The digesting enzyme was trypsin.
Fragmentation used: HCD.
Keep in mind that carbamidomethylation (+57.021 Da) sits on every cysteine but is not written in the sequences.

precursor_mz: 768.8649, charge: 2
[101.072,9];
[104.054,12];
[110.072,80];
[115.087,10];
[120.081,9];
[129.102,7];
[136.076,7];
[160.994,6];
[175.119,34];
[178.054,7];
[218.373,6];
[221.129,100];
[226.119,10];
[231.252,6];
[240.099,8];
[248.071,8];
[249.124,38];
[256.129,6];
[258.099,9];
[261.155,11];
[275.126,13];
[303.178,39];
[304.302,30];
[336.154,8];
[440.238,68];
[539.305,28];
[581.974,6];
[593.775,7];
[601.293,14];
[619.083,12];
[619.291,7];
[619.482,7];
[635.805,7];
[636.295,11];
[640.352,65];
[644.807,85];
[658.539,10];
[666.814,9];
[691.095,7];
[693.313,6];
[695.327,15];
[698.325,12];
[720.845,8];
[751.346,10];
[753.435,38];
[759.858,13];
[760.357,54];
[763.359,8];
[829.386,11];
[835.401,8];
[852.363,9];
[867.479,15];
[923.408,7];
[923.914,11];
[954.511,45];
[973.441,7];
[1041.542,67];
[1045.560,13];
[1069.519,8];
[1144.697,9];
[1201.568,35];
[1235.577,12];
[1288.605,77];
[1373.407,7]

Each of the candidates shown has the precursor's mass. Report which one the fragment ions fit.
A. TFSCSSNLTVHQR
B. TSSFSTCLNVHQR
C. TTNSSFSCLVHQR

Choose A, TFSCSSNLTVHQR. Ion matches (b and y): 15 for A, 4 for B and 4 for C.

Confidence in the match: 0.99
Ions assigned: 221.129 is a2, 644.807 is y11²⁺, 110.072 is H immonium, 1288.605 is y11, 440.238 is y3, 1041.542 is y9, 640.352 is y5, 760.357 is p-NH3²⁺, 954.511 is y8, 303.178 is y2, 753.435 is y6, 249.124 is b2, 1201.568 is y10, 175.119 is y1, 539.305 is y4, 867.479 is y7, 601.293 is y10²⁺, 759.858 is p-H2O²⁺, 636.295 is y11-NH3²⁺, 101.072 is Q immonium, 120.081 is F immonium, 248.071 is internal-SC, 336.154 is b3, 635.805 is y11-H2O²⁺